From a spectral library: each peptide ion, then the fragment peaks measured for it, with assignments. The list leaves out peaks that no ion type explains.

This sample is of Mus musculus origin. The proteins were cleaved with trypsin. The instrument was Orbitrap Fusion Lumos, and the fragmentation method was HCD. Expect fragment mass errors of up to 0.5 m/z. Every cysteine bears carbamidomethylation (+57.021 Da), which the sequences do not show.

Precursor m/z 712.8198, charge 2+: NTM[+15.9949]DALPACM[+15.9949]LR
175.1	4	y1
188.1	5	a2
216.1	5	b2
288.2	4	y2
345.1	3	b3-H2O
435.2	4	y3
461.1	4	b4-NH3
478.1	4	b4
531.2	8	b5-H2O
549.1	12	b5
644.3	9	b6-H2O
645.2	9	b6-NH3
648.2	5	y5-H2O
662.2	9	b6
666.3	6	y5
703.8	18	precursor-H2O 2+
763.3	100	y6
764.3	29	y6 M+1
876.3	13	y7
877.4	5	y7 M+1
947.4	12	y8
948.5	4	y8 M+1
1062.4	13	y9
1063.4	6	y9 M+1
1209.5	6	y10
1210.5	4	y10 M+1
P(correct): 99%

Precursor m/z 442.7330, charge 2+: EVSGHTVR
102.1	7	a1
110.1	8	imm(H)
175.1	12	y1
201.1	35	a2
229.2	10	b2
285.1	13	y5 2+
298.2	6	b3-H2O
328.7	29	y6 2+
375.2	24	y3
378.1	44	y7 2+
433.7	100	precursor-H2O 2+
512.2	6	y4
569.3	15	y5
656.3	64	y6
657.3	23	y6 M+1
755.3	6	y7
P(correct): 98%